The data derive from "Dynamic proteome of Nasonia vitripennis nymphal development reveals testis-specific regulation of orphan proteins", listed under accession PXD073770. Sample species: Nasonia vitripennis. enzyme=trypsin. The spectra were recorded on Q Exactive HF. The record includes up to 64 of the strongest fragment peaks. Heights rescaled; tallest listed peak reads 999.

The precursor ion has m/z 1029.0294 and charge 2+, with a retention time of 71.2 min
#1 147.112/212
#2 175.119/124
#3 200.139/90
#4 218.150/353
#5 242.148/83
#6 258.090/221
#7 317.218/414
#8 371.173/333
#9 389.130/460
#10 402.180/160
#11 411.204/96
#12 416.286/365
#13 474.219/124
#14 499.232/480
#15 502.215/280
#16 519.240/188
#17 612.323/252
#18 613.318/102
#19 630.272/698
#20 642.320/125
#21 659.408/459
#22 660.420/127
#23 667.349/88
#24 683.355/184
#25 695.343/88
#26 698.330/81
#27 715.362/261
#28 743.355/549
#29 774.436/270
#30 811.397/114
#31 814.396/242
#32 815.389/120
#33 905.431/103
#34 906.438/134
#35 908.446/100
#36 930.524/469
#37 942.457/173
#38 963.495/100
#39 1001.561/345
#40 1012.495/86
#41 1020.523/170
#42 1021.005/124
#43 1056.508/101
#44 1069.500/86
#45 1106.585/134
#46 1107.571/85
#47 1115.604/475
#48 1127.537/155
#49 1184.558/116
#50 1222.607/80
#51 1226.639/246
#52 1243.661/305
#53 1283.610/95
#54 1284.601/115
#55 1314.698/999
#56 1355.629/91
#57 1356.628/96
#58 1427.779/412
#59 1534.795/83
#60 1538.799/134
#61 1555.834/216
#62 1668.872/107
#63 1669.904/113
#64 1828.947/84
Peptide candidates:
* MPC(cam)LQIAQNAGVDGSVVVAK | 99%
Modified residues: carbamidomethylation on C3; Monoisotopic mass: 2056.0445 Da; Share of listed intensity explained: 76%; Cleavages seen: 16 of 19; Protein match: Heat shock protein 60 (100114031, A0A7M7G1E7); Position in protein: 471-490; Protein's organism: Nasonia vitripennis; Precursor neutral mass: 2056.044 Da; Order taken from the database: M1-P2, G14-V16
Peak identities: 147.112 is y1+, 200.139 is y2-H2O+, 218.150 is y2+, 242.148 is internal-LQ, 258.090 is internal-PC(cam), 317.218 is y3+, 371.173 is internal-PC(cam)L, 389.130 is b3+, 402.180 is internal-C(cam)LQ, 416.286 is y4+, 474.219 is a4+, 499.232 is internal-PC(cam)LQ, 502.215 is b4+, 630.272 is b5+, 659.408 is y7+, 683.355 is internal-PC(cam)LQIA, 715.362 is a6+, 743.355 is b6+, 774.436 is y8+, 814.396 is b7+, 930.524 is y10+, 942.457 is b8+, 1001.561 is y11+, 1020.523 is prec-NH3++, 1115.604 is y12+, 1127.537 is b10+, 1184.558 is b11+, 1226.639 is y13-NH3+, 1243.661 is y13+, 1283.610 is b12+, 1314.698 is y14+, 1427.779 is y15+, 1555.834 is y16+, 1828.947 is y18+